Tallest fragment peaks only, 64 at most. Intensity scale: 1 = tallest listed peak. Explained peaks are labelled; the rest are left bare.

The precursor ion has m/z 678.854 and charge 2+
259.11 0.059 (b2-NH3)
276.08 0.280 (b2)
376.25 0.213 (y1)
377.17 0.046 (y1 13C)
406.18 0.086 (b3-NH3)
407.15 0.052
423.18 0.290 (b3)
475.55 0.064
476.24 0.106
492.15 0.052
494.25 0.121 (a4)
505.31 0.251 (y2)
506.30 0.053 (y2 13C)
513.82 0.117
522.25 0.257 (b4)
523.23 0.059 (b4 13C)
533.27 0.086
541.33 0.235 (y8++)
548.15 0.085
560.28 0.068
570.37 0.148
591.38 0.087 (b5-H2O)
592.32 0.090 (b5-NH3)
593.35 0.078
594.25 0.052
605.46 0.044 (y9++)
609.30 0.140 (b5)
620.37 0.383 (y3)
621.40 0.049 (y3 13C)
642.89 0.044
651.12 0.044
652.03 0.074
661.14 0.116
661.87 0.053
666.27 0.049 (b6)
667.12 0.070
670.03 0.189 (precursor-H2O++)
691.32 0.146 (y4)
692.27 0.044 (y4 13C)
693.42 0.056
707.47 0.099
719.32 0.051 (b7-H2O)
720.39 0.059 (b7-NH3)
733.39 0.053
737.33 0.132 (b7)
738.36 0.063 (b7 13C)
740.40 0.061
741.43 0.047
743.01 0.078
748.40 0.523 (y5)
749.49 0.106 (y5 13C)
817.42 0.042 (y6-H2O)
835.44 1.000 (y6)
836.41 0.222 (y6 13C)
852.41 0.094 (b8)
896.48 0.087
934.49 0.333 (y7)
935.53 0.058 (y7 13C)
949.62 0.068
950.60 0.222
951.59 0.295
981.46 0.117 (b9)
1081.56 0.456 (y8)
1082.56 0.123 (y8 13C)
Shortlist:
1. FQFVSGADEK[TMT6plex]: 99%
PTMs: a TMT 6/10/11-plex tag on K10
Calculated monoisotopic mass: 1355.6924 Da
Explained intensity: 73%
Bonds covered: 9 of 9
Protein match: Elongator complex protein 2 (ELP2, Q6IA86)
Residues: 450-459

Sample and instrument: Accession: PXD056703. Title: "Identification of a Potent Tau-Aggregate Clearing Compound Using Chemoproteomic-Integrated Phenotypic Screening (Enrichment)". Source species: Homo sapiens. Sample details: strain: SH-SY5Y; material: cell lysate; extract: streptavidin enrichment of probe-labelled proteins. Proteolytic enzyme: trypsin. How were the spectra acquired? On Orbitrap Fusion Lumos, using CID. Low-resolution MS/MS; allow 0.5 m/z on fragment masses.